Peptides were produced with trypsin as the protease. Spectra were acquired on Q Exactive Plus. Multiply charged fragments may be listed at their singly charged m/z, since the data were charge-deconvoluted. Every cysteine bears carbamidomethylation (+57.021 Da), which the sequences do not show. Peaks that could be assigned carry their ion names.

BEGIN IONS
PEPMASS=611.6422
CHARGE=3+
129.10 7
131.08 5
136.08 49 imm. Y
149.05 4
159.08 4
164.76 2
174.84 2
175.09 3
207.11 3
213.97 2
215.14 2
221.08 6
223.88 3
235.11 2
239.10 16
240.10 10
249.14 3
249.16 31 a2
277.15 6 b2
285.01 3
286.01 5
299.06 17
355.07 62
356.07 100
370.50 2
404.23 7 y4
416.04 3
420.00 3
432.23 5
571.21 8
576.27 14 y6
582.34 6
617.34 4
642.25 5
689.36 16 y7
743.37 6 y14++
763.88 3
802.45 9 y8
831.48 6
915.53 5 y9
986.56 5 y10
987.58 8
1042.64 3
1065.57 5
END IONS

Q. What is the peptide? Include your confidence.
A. IYAMCAHALLIGDAASR (0.99)

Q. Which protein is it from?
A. ribose-phosphate diphosphokinase (prs, A0A060HKY2), residues 243 to 259.

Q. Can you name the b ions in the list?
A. b2.